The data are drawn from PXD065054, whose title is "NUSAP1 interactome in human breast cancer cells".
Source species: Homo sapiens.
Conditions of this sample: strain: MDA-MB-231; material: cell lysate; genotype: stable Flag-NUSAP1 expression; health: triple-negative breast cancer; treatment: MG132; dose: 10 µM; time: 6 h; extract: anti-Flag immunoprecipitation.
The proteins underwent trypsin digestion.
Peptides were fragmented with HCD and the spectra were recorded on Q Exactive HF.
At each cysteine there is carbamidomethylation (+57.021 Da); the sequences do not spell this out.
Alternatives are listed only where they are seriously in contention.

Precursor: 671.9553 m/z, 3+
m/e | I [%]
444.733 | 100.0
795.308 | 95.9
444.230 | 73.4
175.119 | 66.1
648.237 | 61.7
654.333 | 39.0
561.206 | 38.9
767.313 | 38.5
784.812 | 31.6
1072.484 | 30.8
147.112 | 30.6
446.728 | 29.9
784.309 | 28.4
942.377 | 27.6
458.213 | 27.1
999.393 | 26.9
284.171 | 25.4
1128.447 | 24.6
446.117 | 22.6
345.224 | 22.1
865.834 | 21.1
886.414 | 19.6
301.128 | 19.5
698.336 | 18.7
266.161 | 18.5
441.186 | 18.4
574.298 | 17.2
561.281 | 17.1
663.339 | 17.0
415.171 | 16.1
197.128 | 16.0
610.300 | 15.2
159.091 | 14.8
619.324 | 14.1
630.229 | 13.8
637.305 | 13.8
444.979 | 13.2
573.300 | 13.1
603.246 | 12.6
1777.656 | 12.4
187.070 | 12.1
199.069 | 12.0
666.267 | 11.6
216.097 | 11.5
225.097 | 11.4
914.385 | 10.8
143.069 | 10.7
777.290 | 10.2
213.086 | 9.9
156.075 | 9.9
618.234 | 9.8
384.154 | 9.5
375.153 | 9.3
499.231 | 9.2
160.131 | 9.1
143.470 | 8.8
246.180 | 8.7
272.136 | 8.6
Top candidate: CRDD(+14.02)SFFGETSHNYHK
Reliability: 0.35
Could also be: CRD(+14.02)DSFFGETSHNYHK (0.35); CR(+14.02)DDSFFGETSHNYHK (0.20)
The doubt is over which residue is modified.
Peak labels (first sequence):
y1 147.112
y2 284.171
y4 561.281
y5 698.336
y7 886.414
y9 1072.484
b4 561.206
b5 648.237
b6 795.308
b7 942.377
b8 999.393
b9 1128.447
b13^2+ 784.309
b14^2+ 865.834
y2-H2O 266.161
y8-H2O^2+ 499.231
b5-H2O 630.229
b6-H2O 777.290
a6 767.313
a7 914.385
p-NH3^3+ 666.267
int GETS 375.153
int HNY 415.171
b13^2+ iso1 784.812